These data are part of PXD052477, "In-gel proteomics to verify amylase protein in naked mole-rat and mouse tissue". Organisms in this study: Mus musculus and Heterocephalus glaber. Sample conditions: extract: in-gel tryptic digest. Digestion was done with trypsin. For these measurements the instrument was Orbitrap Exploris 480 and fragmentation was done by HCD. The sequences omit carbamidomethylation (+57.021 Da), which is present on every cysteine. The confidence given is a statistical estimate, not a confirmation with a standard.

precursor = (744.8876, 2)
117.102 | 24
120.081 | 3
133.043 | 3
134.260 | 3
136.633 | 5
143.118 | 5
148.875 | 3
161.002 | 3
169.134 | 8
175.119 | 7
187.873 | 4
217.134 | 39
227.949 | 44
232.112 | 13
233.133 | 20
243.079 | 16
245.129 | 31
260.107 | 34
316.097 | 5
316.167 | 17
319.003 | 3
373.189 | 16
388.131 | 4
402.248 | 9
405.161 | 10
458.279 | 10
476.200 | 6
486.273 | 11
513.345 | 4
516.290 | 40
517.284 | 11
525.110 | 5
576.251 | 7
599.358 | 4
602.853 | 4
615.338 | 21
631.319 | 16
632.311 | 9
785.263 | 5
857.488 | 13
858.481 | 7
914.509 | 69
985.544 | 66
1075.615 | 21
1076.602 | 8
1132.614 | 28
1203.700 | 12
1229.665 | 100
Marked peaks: 175.12 y1 +R; 402.25 y4 +GAV; 516.29 y5 +N; 631.32 y6 +D; 857.49 y8 +IL; 914.51 y9 +G; 985.54 y10 +A; 1132.61 y11 +F; 1229.67 y12 +P; 615.34 y12^2+; 260.11 b2 +VC; 232.11 a2; 217.13 internal PF-28; 245.13 internal PF; 316.17 internal PFA; 373.19 internal PFAG; 405.16 internal CPF; 476.20 internal CPFA; 486.27 internal PFAGI; 599.36 internal PFAGIL; 120.08 imm F; 133.04 imm C(cam)
Sequences that fit:
#1 VCPFAGILDNGAVR, probability 0.99
Mods: only the fixed ones; Calculated monoisotopic mass: 1487.7555 Da; Share of listed intensity explained: 69%; Bonds covered: 9 of 13; Neutral mass: 1487.761 Da